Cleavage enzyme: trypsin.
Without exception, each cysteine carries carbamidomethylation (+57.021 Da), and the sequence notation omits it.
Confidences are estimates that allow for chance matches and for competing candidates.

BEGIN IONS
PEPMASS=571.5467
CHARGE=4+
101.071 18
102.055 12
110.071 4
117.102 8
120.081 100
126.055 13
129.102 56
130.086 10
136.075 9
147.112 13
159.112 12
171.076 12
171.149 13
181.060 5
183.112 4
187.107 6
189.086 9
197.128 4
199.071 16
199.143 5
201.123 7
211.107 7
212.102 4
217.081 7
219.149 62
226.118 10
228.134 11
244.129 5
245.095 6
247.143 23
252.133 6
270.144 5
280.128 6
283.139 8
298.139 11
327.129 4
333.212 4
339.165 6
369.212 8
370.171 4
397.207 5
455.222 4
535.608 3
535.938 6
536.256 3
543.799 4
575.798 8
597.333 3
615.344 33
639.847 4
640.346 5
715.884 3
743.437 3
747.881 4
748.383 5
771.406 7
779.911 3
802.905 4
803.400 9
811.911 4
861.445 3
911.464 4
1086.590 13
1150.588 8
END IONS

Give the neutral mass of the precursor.
Using (m/z − 1.00728) × 4, the mass is 2282.158 Da.

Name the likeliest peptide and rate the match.
ESVVFVQTDKPM[Oxidation]YKPGQSVK
Confidence in the match: 0.99

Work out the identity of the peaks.
mz,ion
101.071,Imm-Q
102.055,a1
120.081,Imm-F
129.102,y1-H2O
130.086,y1-NH3
136.075,Imm-Y
147.112,y1
159.112,internal SV-CO
171.149,internal VV-CO
187.107,internal SV
189.086,a2
199.071,b2-H2O
199.143,internal VV
217.081,b2
219.149,internal VF-CO
228.134,internal VQ
244.129,internal DK
245.095,internal PM[Oxidation]
247.143,internal VF
283.139,internal PGQ
298.139,b3-H2O
333.212,y3
370.171,internal PGQS
397.207,b4-H2O
543.799,y10-CH4SO^2+
575.798,y10^2+
597.333,y6-H2O
615.344,y6
639.847,y11^2+
640.346,y11^2+ M+1
715.884,y13-CH4SO^2+
743.437,y7
747.881,y13^2+
748.383,y13^2+ M+1
771.406,b7-H2O
779.911,y14-CH4SO^2+
802.905,y14-H2O^2+
803.400,y14-NH3^2+
811.911,y14^2+
861.445,y15^2+
1086.590,y10-CH4SO
1150.588,y10

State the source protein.
Alpha-1-inhibitor 3 (A1i3, P14046), residues 126 to 145 (not unique: other genes encoding it, 3).

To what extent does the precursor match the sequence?
The deviation from the calculated m/z of 571.5477 is -1.7 ppm.

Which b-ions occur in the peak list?
b2.